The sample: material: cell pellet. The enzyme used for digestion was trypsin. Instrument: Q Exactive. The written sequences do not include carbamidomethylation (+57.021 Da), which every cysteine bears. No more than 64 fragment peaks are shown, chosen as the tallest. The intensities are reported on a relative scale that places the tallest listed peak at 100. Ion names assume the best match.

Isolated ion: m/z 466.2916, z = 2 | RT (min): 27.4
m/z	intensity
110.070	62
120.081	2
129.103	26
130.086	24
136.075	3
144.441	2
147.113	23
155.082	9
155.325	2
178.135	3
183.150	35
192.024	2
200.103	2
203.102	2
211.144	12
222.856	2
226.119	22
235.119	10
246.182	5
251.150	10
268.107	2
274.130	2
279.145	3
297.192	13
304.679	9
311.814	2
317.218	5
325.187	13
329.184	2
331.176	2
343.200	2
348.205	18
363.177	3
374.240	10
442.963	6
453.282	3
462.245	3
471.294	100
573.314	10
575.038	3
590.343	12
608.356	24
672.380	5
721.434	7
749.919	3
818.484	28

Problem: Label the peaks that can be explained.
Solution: y5 = 471.294, immonium H = 110.070, a2 = 183.150, y8 = 818.484, y1-H2O = 129.103, y6 = 608.356, y1-NH3 = 130.086, y1 = 147.113, internal PGA = 226.119, internal PLH = 348.205, internal PGAV = 325.187, b2 = 211.144, internal HP = 235.119, internal PLHPGA = 573.314, internal LH = 251.150, y4 = 374.240, internal PG = 155.082, y6++ = 304.679, y7 = 721.434, y2 = 246.182, y3 = 317.218, internal HPGA = 363.177

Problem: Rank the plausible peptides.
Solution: IPLHPGAVK
Probability: 99%
Alternatives: none found

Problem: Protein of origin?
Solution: TAXI family TRAP transporter solute receptor (HMPREF9195_02351, A0AA87TDX4, Treponema medium), residues 314 to 322.

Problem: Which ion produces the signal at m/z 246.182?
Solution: For m/z 246.182, the assignment is y2: the last 2 residues (VK), charge 1+.

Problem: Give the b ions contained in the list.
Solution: b2.

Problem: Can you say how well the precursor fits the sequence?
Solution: Theory gives m/z 466.2898; the error is then +3.8 ppm.